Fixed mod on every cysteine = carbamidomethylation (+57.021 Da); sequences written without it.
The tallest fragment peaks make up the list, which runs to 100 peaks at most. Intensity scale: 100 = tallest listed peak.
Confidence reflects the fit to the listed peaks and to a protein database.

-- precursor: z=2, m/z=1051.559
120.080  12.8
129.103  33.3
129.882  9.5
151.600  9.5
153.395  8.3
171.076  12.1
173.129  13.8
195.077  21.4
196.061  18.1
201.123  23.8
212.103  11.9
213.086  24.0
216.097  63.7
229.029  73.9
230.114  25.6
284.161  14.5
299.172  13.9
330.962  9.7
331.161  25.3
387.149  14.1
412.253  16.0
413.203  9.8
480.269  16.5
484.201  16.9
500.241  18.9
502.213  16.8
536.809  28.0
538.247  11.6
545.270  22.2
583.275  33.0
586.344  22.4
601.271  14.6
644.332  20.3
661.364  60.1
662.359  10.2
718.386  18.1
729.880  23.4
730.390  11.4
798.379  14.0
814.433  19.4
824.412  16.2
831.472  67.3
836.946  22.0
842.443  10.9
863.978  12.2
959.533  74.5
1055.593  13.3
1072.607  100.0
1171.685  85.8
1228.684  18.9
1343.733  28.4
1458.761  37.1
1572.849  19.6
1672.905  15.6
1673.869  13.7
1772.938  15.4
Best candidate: KFTANVGIQIVGDDLTVTNP (99%)
Formula: C93H152N24O31; Monoisotopic mass: 2101.1055 Da; Cleavages seen: 12 of 19; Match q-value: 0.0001; Taxon: Homo sapiens; Precursor neutral mass: 2101.103 Da; Stretches of unproven order: K1-V6, L15-T16, N19-P20
Marked peaks:
mz,ion
120.08,Imm-F
173.13,int. TV-28
201.12,int. TV
212.10,y2-18
213.09,y2-17
216.10,int. TN
230.11,y2
299.17,int. GIQ
331.16,y3
387.15,int. VGDD
412.25,int. GIQI
413.20,y4-17
536.81,b10^2
545.27,b5-17
586.34,b11^2
644.33,b6-17
661.36,b6
718.39,b7
729.88,b14^2
814.43,b8-17
831.47,b8
836.95,b16^2
959.53,b9
1055.59,b10-17
1072.61,b10
1171.69,b11
1228.68,b12
1343.73,b13
1458.76,b14
1672.91,b16

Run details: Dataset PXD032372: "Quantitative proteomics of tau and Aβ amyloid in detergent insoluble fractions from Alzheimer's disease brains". The sample material stems from Homo sapiens. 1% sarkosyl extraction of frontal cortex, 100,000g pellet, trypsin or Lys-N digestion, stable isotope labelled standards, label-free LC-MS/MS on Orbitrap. Sample conditions: material: frontal cortex; clinical group: Alzheimer's disease. Proteins were proteolysed with Lys-N. The measurements used Orbitrap Eclipse as the mass spectrometer and HCD for fragmentation.